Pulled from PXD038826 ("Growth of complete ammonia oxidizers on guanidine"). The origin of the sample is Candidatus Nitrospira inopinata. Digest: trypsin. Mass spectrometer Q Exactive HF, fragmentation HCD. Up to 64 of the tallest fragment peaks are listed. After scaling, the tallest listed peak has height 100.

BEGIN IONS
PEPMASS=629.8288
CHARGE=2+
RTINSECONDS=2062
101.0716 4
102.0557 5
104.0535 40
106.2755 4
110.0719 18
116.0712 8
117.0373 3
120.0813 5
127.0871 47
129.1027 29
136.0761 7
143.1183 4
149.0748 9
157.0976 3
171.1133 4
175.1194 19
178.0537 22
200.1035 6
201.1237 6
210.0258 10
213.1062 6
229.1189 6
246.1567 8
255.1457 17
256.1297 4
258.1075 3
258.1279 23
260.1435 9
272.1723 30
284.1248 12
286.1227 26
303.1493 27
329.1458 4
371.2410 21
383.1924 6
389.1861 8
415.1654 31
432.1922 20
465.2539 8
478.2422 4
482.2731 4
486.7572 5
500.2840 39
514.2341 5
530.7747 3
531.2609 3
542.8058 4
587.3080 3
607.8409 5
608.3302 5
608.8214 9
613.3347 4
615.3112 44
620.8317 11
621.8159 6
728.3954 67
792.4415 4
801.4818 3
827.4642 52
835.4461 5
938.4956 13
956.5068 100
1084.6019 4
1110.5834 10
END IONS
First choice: (carb)-MKEVLDEVPR [medium]; MK(carb)EVLDEVPR [very low]
The fragments leave the site open.
Protein: Pyruvate carboxylase, subunit B (pycB, A0A0S4KV09)
Observed mass: 1257.643 Da
Annotated peaks, taking the likeliest candidate:
ion	m/z
y8	956.5068
y6	728.3954
y7	827.4642
y5	615.3112
M immonium	104.0535
y4	500.2840
b3-NH3	415.1654
y2	272.1723
b2	303.1493
b2-NH3	286.1227
y3	371.2410
b3	432.1922
y1	175.1194
y2-NH3	255.1457
y8-H2O	938.4956
int. EV	229.1189
int. EV-CO	201.1237
b4-NH3	514.2341
E immonium	102.0557
y9^2	542.8058
y9	1084.6019
y4-H2O	482.2731
b4	531.2609